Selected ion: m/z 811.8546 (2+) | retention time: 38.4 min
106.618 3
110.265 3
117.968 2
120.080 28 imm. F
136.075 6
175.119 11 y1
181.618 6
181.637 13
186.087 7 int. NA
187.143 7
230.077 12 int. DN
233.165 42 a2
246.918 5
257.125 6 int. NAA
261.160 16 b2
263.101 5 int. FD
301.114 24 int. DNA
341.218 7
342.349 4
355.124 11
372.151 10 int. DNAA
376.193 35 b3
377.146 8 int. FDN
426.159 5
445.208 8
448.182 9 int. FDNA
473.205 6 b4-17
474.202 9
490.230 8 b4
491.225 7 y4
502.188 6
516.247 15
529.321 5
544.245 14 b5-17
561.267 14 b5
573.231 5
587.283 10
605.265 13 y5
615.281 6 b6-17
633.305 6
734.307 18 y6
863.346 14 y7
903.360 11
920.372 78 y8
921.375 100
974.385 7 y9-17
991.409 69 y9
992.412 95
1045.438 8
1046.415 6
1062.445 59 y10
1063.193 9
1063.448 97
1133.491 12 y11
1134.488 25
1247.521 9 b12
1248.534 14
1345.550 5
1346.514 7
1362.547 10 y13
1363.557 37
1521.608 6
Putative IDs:
* LFDNAAAGEENDSNR (confidence 99%)
Molecular formula: C65H99N21O28; Theoretical neutral mass: 1621.6968 Da; Intensity explained: 50%; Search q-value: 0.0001; Termini: one end was not made by the enzyme; Stretches of unproven order: L1-F2, S13-N14

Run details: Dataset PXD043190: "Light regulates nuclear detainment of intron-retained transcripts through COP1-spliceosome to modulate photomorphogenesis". Species sampled: Arabidopsis thaliana. Recorded for this sample: genotype: DCS1 overexpression (YFP tag); treatment: immunoprecipitation bait DCS1 (YFP tag). The peptides result from digestion with trypsin. Note that the data were acquired on Orbitrap Fusion with HCD fragmentation.